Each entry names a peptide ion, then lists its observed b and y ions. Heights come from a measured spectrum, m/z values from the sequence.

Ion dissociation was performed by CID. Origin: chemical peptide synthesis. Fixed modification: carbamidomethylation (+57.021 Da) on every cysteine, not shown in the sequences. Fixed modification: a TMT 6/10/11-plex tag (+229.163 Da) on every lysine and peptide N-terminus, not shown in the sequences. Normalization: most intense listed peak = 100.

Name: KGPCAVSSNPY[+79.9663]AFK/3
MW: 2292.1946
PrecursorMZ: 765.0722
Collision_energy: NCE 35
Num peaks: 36
294.218 2 b1++
371.255 1 b3++
376.276 19 y1
451.270 4 b4++
467.735 34 y5++
486.789 11 b5++
523.344 7 y2
524.757 5 y6++
536.323 15 b6++
568.273 1 y7++
579.839 11 b7++
587.428 4 b1
594.381 10 y3
611.789 1 y8++
623.355 13 b8++
644.450 3 b2
661.323 2 y9++
680.376 100 b9++
728.903 10 b10++
741.502 5 b3
837.411 5 y4
850.418 4 b11++
853.894 1 y13++
885.936 6 b12++
901.533 2 b4
934.464 52 y5
959.470 4 b13++
972.570 2 b5
1048.507 5 y6
1071.639 7 b6
1135.539 4 y7
1158.671 2 b7
1222.571 4 y8
1245.703 2 b8
1321.639 2 y9
1359.745 9 b9

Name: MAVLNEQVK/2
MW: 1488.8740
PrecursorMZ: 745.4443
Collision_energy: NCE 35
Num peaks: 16
361.211 44 b1
376.276 63 y1
432.248 75 b2
475.344 31 y2
531.316 100 b3
603.403 48 y3
644.400 62 b4
732.445 27 y4
758.443 26 b5
846.488 73 y5
887.486 46 b6
959.572 97 y6
1015.544 39 b7
1058.641 43 y7
1114.613 42 b8
1129.678 53 y8

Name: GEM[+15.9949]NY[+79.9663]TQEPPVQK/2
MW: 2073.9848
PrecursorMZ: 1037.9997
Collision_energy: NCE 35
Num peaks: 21
376.276 7 y1
416.234 4 b2
504.334 10 y2
563.270 1 b3
603.403 2 y3
677.313 1 b4
700.456 5 y4
797.508 100 y5
920.342 3 b5
926.551 7 y6
1021.390 5 b6
1054.609 2 y7
1149.448 6 b7
1155.657 4 y8
1278.491 54 b8
1375.544 2 b9
1398.687 1 y9
1512.730 2 y10
1571.665 5 b11
1659.765 1 y11
1699.724 5 b12

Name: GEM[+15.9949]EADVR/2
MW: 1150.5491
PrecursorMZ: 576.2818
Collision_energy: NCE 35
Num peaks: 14
175.119 5 y1
230.629 2 y4++
274.187 98 y2
287.192 1 b1
389.214 1 y3
416.234 7 b2
460.251 14 y4
563.270 2 b3
589.294 1 y5
692.312 10 b4
736.329 6 y6
763.349 3 b5
878.376 100 b6
977.445 9 b7

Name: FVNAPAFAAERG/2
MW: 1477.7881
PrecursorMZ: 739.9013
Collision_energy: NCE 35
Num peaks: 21
232.140 7 y2
361.183 2 y3
377.239 57 b1
432.220 5 y4
476.307 37 b2
503.257 7 y5
590.350 69 b3
650.326 8 y6
661.387 80 b4
702.385 55 b11++
721.363 5 y7
758.440 4 b5
818.416 100 y8
829.477 47 b6
889.453 40 y9
976.545 27 b7
1003.496 85 y10
1047.583 25 b8
1102.564 77 y11
1118.620 14 b9
1247.662 20 b10

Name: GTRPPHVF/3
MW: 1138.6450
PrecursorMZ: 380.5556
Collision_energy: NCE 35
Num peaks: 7
166.086 8 y1
265.155 7 y2
272.674 3 b3++
369.727 2 b5++
438.256 100 b6++
487.790 42 b7++
596.319 1 y5

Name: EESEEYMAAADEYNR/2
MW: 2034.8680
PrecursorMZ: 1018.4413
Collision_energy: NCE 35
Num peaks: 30
289.162 1 y2
359.213 14 b1
452.225 18 y3
488.255 27 b2
520.727 1 y9++
575.287 14 b3
581.268 100 y4
696.295 12 y5
704.330 32 b4
767.332 22 y6
774.817 2 y13++
833.373 76 b5
838.369 27 y7
839.339 9 y14++
909.406 35 y8
996.436 57 b6
1040.447 25 y9
1127.476 43 b7
1198.514 51 b8
1203.510 45 y10
1269.551 43 b9
1332.552 30 y11
1340.588 18 b10
1455.615 85 b11
1461.595 9 y12
1548.627 23 y13
1584.657 17 b12
1677.670 14 y14
1747.721 3 b13
1861.764 8 b14

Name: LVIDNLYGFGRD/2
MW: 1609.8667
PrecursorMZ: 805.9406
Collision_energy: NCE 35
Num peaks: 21
343.254 23 b1
347.167 1 y3
414.206 5 y7++
442.323 22 b2
494.236 2 y4
551.257 8 y5
555.407 11 b3
670.434 85 b4
714.321 8 y6
739.422 23 b11++
784.477 14 b5
827.405 6 y7
897.561 19 b6
941.448 100 y8
1056.474 17 y9
1060.624 14 b7
1117.646 9 b8
1169.559 24 y10
1264.714 5 b9
1268.627 27 y11
1321.735 2 b10